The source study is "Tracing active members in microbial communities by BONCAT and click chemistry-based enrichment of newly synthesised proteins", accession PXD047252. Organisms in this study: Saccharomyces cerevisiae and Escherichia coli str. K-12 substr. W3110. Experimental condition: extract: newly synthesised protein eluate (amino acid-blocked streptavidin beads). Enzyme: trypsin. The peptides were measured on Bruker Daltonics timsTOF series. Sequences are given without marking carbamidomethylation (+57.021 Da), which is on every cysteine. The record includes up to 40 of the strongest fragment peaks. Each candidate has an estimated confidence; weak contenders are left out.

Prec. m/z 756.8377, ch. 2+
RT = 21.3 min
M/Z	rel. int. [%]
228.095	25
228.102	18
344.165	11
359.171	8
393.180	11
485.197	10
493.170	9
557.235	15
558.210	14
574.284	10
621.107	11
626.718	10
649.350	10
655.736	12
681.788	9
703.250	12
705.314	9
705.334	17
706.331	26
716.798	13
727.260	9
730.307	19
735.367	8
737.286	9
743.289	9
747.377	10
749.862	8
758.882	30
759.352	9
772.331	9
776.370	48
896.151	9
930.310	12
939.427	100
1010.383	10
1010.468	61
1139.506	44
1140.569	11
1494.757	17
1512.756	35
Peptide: GSTQEAYANETWR (strong, 90%)
Modifications: none
Chemical formula: C64H93N19O24
Theoretical neutral mass: 1511.6641 Da
Precursor mass error: -2.1 ppm
Backbone bonds with an ion: 5 of 12
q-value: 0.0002
Protein match: Lysine/arginine/ornithine-binding periplasmic protein (argT, P09551)
Neutral mass: 1511.661 Da
Order not fixed by the main ion series: G1-Q4, N9-R13
Fragment annotation: y7 at 939.427; y8 at 1010.468; y6 at 776.370; y9 at 1139.506; b3-H2O at 228.095; y5 at 705.334; y2-NH3 at 344.165; b5-H2O at 485.197; y6-NH3 at 759.352